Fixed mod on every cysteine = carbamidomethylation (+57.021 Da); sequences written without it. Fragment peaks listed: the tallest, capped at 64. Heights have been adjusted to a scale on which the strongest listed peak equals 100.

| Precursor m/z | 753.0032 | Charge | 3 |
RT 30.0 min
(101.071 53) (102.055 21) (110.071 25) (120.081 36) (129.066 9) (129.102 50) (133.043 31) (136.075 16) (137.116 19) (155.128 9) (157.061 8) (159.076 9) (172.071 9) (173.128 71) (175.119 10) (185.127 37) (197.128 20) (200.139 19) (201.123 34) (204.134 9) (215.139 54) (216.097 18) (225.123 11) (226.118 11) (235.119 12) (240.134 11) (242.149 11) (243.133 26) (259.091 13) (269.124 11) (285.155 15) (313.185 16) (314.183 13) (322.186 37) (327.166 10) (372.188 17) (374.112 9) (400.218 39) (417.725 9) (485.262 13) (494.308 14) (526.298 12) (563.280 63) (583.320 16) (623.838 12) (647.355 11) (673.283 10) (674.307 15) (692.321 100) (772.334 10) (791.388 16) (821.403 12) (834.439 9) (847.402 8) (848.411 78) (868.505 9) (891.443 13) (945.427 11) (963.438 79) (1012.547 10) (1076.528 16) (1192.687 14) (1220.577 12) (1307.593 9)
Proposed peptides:
#1 ASQSETSVCSGSLDGVEYSQR(+10) (0.99)
Calculated monoisotopic mass: 2255.9840 Da
Precursor mass error: +1.7 ppm
Matched intensity: 45%
Cleavages seen: 11 of 20
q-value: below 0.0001
Source protein: TATA box-binding protein-associated factor RNA polymerase I subunit B (TAF1B, Q53T94)
Position in protein: 181-201
Neutral mass: 2255.988 Da
Stretches of unproven order: A1-S2, Q3-S10, G11-S12
Marked peaks:
- y1, 185.127
- y2, 313.185
- y3, 400.218
- y4, 563.280
- y5, 692.321
- y6, 791.388
- y7, 848.411
- y8, 963.438
- y9, 1076.528
- y11, 1220.577
- b2, 159.076
- y5-H2O, 674.307
- y8-H2O, 945.427
- b3-H2O, 269.124
- b7-H2O, 673.283
- immonium Q, 101.071
- immonium E, 102.055
- immonium C(cam), 133.043
- immonium Y, 136.075

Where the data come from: The origin of the sample is Homo sapiens. Recorded for this sample: strain: HEK293T; material: nuclear extract pull-down; extract: mononucleosome pull-down, in-gel digest; bait: H2AK119ub1 mononucleosome and unmodified H2A mononucleosome mixed. Proteolysis was carried out with trypsin. These are HCD spectra acquired on Q Exactive.